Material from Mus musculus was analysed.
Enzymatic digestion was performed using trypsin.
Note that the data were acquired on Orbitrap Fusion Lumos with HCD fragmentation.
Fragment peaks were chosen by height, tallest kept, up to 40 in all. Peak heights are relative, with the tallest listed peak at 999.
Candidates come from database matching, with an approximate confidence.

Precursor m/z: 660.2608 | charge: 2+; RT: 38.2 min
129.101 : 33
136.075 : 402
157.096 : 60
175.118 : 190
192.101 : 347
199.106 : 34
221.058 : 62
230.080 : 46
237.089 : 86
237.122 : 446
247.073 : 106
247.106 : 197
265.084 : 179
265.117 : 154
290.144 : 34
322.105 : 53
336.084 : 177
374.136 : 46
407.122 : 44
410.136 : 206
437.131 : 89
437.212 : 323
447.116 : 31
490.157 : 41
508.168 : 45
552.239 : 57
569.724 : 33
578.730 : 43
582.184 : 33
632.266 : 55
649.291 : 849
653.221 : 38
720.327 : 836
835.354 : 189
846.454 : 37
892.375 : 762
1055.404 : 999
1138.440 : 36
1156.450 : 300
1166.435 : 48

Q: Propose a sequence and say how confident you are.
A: YTM[Dioxidation]GDAPDFDR
Certainty: highly likely, 90%

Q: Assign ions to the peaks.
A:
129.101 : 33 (n/a)
136.075 : 402 (imm(Y))
157.096 : 60 (n/a)
175.118 : 190 (y1)
192.101 : 347 (n/a)
199.106 : 34 (n/a)
221.058 : 62 (internal M[Dioxidation]G)
230.080 : 46 (n/a)
237.089 : 86 (internal TM[Dioxidation]-CO)
237.122 : 446 (a2)
247.073 : 106 (internal TM[Dioxidation]-H2O)
247.106 : 197 (b2-H2O)
265.084 : 179 (internal TM[Dioxidation])
265.117 : 154 (b2)
290.144 : 34 (y2)
322.105 : 53 (internal TM[Dioxidation]G)
336.084 : 177 (internal M[Dioxidation]GD)
374.136 : 46 (n/a)
407.122 : 44 (internal M[Dioxidation]GDA)
410.136 : 206 (b3-H2O)
437.131 : 89 (internal TM[Dioxidation]GD)
437.212 : 323 (y3)
447.116 : 31 (n/a)
490.157 : 41 (n/a)
508.168 : 45 (n/a)
552.239 : 57 (y4)
569.724 : 33 (y10-H2O 2+)
578.730 : 43 (y10 2+)
582.184 : 33 (b5-H2O)
632.266 : 55 (y5-NH3)
649.291 : 849 (y5)
653.221 : 38 (b6-H2O)
720.327 : 836 (y6)
835.354 : 189 (y7)
846.454 : 37 (n/a)
892.375 : 762 (y8)
1055.404 : 999 (y9)
1138.440 : 36 (y10-H2O)
1156.450 : 300 (y10)
1166.435 : 48 (n/a)

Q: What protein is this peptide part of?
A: Glutathione S-transferase Mu 1 (Gstm1, P10649), residues 33 to 43 (shared; other genes: 1).

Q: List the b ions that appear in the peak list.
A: b2.

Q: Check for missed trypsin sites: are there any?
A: No missed sites.